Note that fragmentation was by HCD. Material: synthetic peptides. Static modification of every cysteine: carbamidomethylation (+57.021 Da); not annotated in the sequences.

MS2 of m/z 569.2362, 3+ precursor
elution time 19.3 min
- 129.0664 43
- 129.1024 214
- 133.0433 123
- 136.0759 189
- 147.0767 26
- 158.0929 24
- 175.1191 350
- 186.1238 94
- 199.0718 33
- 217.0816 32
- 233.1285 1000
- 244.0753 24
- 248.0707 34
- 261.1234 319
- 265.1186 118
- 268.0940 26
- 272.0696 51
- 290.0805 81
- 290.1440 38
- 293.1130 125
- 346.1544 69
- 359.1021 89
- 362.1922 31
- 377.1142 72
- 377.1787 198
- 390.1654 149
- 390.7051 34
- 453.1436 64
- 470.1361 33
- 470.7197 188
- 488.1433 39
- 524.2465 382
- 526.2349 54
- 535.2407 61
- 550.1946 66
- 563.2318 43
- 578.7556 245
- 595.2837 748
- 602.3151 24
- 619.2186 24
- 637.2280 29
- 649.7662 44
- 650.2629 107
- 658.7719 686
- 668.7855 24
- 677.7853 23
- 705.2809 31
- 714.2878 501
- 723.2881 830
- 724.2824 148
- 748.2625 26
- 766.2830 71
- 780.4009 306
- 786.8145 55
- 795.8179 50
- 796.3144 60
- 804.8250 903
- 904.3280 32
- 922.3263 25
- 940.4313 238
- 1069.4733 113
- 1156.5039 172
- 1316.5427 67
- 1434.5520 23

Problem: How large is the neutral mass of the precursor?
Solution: 1704.687 Da. Working: subtract the proton mass 1.00728 from the m/z, then multiply by 3.

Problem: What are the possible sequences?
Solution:
  PYECSECGKAFSDR, probability 0.99

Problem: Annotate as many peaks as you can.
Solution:
133.0433,imm C(cam)
136.0759,imm Y
158.0929,y1-17
175.1191,y1
186.1238,int(GK)
199.0718,int(SE-18)
217.0816,int(SE)
233.1285,a2
248.0707,int(CS)
261.1234,b2
265.1186,int(YE-28)
272.0696,int(EC-18)
290.0805,int(EC)
290.1440,y2
293.1130,int(YE)
346.1544,int(CGK)
359.1021,int(ECS-18)
362.1922,y6^2
377.1142,int(ECS)
377.1787,y3
390.1654,b3
390.7051,y7^2
453.1436,int(YEC)
470.7197,y8^2
524.2465,y4
526.2349,y9-18^2
535.2407,y9^2
550.1946,b4
563.2318,precursor-18^3
578.7556,y10^2
595.2837,y5
619.2186,b5-18
637.2280,b5
649.7662,y11-18^2
650.2629,y11-17^2
658.7719,y11^2
714.2878,y12-18^2
723.2881,y12^2
748.2625,b6-18
780.4009,y7
795.8179,y13-18^2
796.3144,y13-17^2
804.8250,y13^2
940.4313,y8
1069.4733,y9
1156.5039,y10
1316.5427,y11

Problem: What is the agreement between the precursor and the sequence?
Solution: Calc. m/z 569.2363, error -0.3 ppm.

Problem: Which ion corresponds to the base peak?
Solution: The m/z 233.1285 peak is a2, meaning the first 2 residues (PY), charge 1+, minus CO.

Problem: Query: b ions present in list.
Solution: b2, b3, b4 and b5.